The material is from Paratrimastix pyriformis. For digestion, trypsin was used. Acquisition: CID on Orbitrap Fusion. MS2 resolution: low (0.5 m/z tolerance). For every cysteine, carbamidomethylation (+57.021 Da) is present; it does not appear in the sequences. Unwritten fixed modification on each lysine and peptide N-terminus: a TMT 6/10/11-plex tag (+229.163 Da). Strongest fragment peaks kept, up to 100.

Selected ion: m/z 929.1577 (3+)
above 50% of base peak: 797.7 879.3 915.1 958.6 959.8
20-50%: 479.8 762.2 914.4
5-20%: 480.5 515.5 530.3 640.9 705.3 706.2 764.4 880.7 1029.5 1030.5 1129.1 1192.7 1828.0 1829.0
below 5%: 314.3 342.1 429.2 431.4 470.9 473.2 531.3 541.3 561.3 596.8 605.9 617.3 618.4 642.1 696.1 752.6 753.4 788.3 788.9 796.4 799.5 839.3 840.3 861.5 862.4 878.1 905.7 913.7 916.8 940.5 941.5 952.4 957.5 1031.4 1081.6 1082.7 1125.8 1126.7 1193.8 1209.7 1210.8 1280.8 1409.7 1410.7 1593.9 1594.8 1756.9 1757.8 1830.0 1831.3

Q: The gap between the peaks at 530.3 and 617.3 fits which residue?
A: The gap equals 87.0 and corresponds to serine (S), which has a residue mass of 87.0.

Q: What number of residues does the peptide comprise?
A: 21 residues in total.

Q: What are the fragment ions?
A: 473.2: y2; 530.3: y3; 617.3: y4; 764.4: y5; 958.6: y7; 479.8: y7^2; 1029.5: y8; 515.5: y8^2; 1192.7: y9; 561.3: b3; 1081.6: b7; 541.3: b7^2; 1209.7: b8; 640.9: b9^2; 705.3: b10^2; 762.2: b11^2; 797.7: b12^2; 1756.9: b13; 879.3: b13^2; 1828.0: b14; 914.4: b14^2; 940.5: y7-H2O; 531.3: y3 13C; 941.5: y7-H2O 13C; 1030.5: y8 13C; 1082.7: b7 13C; 1193.8: y9 13C; 1210.8: b8 13C; 1757.8: b13 13C; 1829.0: b14 13C

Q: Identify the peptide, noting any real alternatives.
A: MTVYDLEQAELAYAPPFSGPK
Estimated probability: 99%

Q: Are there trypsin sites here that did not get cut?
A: Missed cleavages: none.

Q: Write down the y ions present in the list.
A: y2, y3, y4, y5, y7, y8 and y9.

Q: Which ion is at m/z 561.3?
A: m/z 561.3 is due to b3, that is, the first 3 residues (MTV), charge 1+.

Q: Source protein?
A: Coenzyme A disulfide reductase (PAPYR_10563, A0ABQ8U5N0), residues 477 to 497.